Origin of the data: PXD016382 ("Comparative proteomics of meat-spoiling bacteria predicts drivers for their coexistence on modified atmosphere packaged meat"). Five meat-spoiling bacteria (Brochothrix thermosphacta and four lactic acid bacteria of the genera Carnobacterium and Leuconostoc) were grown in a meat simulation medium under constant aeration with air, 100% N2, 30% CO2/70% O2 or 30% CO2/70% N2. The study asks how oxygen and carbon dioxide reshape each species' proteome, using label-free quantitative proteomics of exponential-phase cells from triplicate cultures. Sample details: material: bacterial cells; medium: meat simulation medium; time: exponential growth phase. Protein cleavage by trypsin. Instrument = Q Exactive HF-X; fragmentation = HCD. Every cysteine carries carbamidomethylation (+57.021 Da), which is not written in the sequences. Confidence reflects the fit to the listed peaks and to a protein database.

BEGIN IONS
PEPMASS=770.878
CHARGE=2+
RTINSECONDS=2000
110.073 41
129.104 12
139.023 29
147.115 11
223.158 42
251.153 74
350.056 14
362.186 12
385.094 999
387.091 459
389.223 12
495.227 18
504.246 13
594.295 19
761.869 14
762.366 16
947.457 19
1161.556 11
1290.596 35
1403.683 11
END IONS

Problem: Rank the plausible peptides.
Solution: HLEDVSQLDDNQK
Confidence: firm, 99%

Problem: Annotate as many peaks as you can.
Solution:
y1	147.115
y3	389.223
y4	504.246
y8	947.457
y10	1161.556
y11	1290.596
y12	1403.683
b2	251.153
b4	495.227
b5	594.295
y1-H2O	129.104
b3-H2O	362.186
a2	223.158
parent-H2O++	761.869
parent-NH3++	762.366
immonium H	110.073

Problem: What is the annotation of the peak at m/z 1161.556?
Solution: At m/z 1161.556: y10, corresponding to the last 10 residues (DVSQLDDNQK), charge 1+.

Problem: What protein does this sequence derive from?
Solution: ABC-2 type transporter transmembrane domain-containing protein (CKN69_05755, A0A5F0MF12, Carnobacterium divergens), residues 772 to 784.

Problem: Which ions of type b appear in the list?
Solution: b2, b4 and b5.